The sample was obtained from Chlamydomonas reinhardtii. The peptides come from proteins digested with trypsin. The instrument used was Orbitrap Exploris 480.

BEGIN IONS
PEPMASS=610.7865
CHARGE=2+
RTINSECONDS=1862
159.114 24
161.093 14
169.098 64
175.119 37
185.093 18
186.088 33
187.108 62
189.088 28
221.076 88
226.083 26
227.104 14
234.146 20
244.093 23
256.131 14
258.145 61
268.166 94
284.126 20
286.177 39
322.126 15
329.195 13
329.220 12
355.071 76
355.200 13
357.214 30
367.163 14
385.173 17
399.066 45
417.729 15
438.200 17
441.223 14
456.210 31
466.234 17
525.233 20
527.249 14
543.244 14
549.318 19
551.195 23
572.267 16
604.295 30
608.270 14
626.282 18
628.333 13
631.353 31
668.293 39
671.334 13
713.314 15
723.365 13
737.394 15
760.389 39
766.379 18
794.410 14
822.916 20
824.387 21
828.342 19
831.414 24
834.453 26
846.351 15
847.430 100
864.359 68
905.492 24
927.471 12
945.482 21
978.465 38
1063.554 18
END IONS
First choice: VSVAPEGTASTSD
Assignment confidence: 0.90
Could also be: none
Molecular formula: C49H81N13O23 | Calculated monoisotopic mass: 1219.5568 Da | Precursor error: +1.3 ppm | Cleavages seen: 5 of 12 | Protein match: Rhodanese domain-containing protein (CHLRE_05g247450v5, A0A2K3DS48) | Protein positions: 879-891 | Neutral mass: 1219.558 Da
Assigned peaks: a2 (159.114), b2-H2O (169.098), b2 (187.108), y2 (221.076), int. SVA (258.145), b3-H2O (268.166), int. PEG (284.126), b3 (286.177), y3 (322.126), a4 (329.220), int. SVAP (355.200), b4 (357.214), int. PEGT (385.173), int. PEGTA (456.210), int. PEGTAS (543.244), b8-H2O (723.365), b9-H2O (794.410), y9-H2O (846.351), y9 (864.359)